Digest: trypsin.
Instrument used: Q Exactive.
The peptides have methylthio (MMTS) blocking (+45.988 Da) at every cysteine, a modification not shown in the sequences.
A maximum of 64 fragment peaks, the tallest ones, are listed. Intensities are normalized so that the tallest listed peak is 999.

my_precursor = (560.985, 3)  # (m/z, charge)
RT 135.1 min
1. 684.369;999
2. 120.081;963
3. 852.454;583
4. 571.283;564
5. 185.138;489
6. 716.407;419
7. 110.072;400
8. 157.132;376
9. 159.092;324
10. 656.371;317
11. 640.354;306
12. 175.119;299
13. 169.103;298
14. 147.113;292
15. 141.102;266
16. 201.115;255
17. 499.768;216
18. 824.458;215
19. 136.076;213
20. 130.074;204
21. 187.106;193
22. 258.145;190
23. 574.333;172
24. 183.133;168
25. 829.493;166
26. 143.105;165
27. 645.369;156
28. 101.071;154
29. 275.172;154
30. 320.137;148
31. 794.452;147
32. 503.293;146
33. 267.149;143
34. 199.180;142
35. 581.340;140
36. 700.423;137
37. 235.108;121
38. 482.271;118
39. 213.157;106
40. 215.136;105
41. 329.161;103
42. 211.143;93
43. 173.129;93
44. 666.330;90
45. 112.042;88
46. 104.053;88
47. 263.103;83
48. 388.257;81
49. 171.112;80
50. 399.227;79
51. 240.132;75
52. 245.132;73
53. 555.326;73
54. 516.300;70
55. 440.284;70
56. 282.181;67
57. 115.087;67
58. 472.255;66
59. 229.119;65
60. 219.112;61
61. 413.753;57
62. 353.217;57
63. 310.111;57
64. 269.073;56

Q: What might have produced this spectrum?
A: DRVEALPAIAAWIQK (0.99)

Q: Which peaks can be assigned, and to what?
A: y1 147.113 | y2 275.172 | y3 388.257 | y4 574.333 | y5 645.369 | y6 716.407 | y7 829.493 | b5 571.283 | b6 684.369 | b8 852.454 | y2-NH3 258.145 | a6 656.371 | a8 824.458 | int. ALP 282.181 | int. AAW 329.161 | int. ALPA 353.217 | Q immonium 101.071 | W immonium 159.092

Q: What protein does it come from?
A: Hematopoietic prostaglandin D synthase (HPGDS, O73888), residues 179 to 193.